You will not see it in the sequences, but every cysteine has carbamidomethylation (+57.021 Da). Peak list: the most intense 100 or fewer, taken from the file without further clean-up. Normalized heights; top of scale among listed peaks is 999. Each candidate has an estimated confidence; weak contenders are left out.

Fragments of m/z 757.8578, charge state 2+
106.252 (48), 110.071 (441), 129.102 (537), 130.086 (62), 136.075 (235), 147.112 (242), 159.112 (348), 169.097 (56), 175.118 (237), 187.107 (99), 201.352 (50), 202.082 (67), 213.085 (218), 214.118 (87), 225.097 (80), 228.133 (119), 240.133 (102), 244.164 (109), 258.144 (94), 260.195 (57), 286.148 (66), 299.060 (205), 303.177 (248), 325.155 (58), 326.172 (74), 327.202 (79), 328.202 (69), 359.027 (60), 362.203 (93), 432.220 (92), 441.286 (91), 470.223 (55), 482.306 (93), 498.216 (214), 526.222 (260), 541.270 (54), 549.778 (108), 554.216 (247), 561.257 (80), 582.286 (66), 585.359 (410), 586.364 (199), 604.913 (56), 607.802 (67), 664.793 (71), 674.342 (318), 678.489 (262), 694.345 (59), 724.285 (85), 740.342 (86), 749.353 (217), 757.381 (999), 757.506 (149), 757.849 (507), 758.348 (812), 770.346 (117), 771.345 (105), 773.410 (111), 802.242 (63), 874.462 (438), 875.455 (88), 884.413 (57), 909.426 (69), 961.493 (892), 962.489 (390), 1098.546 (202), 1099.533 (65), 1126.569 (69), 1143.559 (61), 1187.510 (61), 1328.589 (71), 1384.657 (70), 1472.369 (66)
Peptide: SVDDHSTVLEEQR - high, 99%
Molecular formula: C61H99N19O26 | Monoisotopic mass: 1513.7009 Da | Intensity explained: 51% | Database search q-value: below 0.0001 | Neutral mass: 1513.701 Da
What each peak is: 961.493 = y8, 758.348 = prec++ iso1, 757.849 = prec++, 110.071 = imm. H, 874.462 = y7, 962.489 = y8 iso1, 159.112 = a2, 674.342 = y5, 526.222 = a5, 303.177 = y2, 554.216 = b5, 175.118 = y1, 749.353 = prec-NH3++, 1098.546 = y9, 773.410 = y6, 549.778 = y9++, 187.107 = b2, 432.220 = y3, 724.285 = b7-H2O, 225.097 = internal-HS, 561.257 = y4, 664.793 = y11++, 1328.589 = y11, 286.148 = y2-NH3, 169.097 = b2-H2O, 541.270 = y9-NH3++

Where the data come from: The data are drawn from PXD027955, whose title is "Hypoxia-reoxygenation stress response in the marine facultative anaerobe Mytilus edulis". Derived from Mytilus edulis. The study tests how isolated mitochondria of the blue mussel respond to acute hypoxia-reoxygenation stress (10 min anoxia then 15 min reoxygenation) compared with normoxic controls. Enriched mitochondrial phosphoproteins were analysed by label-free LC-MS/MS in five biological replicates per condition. Experimental condition: material: digestive gland mitochondria; extract: phosphoprotein enrichment; treatment: normoxic control. The protein sample was treated with trypsin for digestion. Tandem mass spectra were obtained on Q Exactive.